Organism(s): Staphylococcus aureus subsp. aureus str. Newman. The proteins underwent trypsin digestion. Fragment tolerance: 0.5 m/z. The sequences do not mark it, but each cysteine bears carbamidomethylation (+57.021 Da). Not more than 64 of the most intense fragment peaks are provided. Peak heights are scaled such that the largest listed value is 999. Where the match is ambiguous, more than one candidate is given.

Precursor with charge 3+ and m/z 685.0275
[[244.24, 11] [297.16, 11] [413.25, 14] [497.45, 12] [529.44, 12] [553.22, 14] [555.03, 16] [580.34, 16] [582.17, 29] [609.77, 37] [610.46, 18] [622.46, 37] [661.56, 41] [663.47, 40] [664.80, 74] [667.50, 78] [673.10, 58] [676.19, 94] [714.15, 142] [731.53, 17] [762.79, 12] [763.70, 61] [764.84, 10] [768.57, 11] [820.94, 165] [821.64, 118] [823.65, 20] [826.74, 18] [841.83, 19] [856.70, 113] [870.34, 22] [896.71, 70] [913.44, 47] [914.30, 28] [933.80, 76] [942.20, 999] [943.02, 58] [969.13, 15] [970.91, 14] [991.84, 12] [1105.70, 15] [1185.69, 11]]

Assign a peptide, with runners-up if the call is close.
AVGNADVTYGLAIDGDK[Label:13C(6)15N(2)]VTR[Label:13C(6)15N(4)], confident

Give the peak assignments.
[(942.20, "y18^2"), (820.94, "y15^2"), (714.15, "y13^2"), (856.70, "y16^2"), (676.19, "y6-17"), (763.70, "y14^2"), (913.44, "y17^2"), (661.56, "y19^3"), (663.47, "y12^2"), (582.17, "y11^2")]

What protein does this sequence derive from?
GTP cyclohydrolase FolE2 (folE2, A6QEL9), residues 144 to 163.